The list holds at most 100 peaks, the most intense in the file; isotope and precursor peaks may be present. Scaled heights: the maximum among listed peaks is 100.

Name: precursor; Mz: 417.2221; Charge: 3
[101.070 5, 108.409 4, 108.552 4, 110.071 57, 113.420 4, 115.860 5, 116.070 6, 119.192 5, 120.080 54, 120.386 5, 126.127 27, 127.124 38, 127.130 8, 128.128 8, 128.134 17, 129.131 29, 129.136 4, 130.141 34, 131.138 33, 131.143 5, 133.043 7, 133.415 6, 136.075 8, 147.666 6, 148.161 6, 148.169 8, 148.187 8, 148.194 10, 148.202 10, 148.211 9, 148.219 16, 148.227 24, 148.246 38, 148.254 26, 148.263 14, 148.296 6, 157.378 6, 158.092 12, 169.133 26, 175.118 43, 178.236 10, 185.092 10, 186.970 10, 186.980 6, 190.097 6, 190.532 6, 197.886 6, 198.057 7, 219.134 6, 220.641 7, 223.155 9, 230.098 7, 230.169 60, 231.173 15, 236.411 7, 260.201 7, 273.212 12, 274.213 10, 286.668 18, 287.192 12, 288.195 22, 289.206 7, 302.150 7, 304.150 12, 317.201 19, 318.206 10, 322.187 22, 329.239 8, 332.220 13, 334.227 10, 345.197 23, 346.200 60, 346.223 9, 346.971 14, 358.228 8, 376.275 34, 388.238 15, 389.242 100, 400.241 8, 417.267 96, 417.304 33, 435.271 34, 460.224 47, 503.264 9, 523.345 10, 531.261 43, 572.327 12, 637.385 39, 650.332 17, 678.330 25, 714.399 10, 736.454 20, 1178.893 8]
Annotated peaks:
y1+: 175.118
y2+: 322.187
y3+: 435.271
y4+: 572.327
y4++: 286.668
b1+: 345.197
b2+: 460.224
b3+: 531.261
b4+: 678.330
y1-NH3+: 158.092
a1+: 317.201
a3+: 503.264
a4+: 650.332
imm(H): 110.071
imm(F): 120.080
cleaved tag: 230.169
reporter: 126.127
reporter: 127.124
reporter: 127.130
reporter: 128.128
reporter: 128.134
reporter: 129.131
reporter: 129.136
reporter: 130.141
reporter: 131.138
reporter: 131.143
cleaved tag iso1: 231.173
Peptide call: [TMT6plex]-DDAFHIFR
Match confidence: 0.99
PTMs: a TMT 6/10/11-plex tag on the N-terminus; Theoretical neutral mass: 1248.6454 Da; Precursor error: -0.8 ppm; Matched intensity: 43%; Source protein: Sodium/myo-inositol cotransporter 2 (SLC5A11, M3WLT6); Residues: 255-262; Neutral mass: 1248.644 Da; Order taken from the database: none

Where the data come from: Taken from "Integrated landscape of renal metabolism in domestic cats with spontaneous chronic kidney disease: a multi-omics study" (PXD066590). Sampled organism(s): Felis catus. Sample details: material: kidney cortex. Peptides were produced with trypsin as the protease. Spectrometer: Orbitrap Fusion Lumos.